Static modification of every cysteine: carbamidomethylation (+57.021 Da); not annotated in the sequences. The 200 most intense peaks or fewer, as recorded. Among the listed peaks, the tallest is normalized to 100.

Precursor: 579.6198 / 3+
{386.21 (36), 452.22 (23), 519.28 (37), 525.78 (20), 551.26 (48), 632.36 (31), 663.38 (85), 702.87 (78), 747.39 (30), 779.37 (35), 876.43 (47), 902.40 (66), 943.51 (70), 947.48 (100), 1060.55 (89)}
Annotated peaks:
519.28 y5
632.36 y6
702.87 y13^2+
747.39 y7
876.43 y8
947.48 y9
1060.55 y10
Putative peptide: NSMSEKLAEDIDSAVK [very likely, 90%]
PTMs: none; Elemental formula: C71H121N19O29S; Calculated monoisotopic mass: 1735.8298 Da; Precursor error: +4.5 ppm; Explained intensity: 52%; Bonds covered: 7 of 15; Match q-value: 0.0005; Observed mass: 1735.838 Da; Order taken from the database: N1-M3, S4-K6, D12-K16

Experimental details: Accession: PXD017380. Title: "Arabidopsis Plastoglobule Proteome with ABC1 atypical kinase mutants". Sample species: Arabidopsis thaliana. The digest was prepared with trypsin. Instrument | Q Exactive.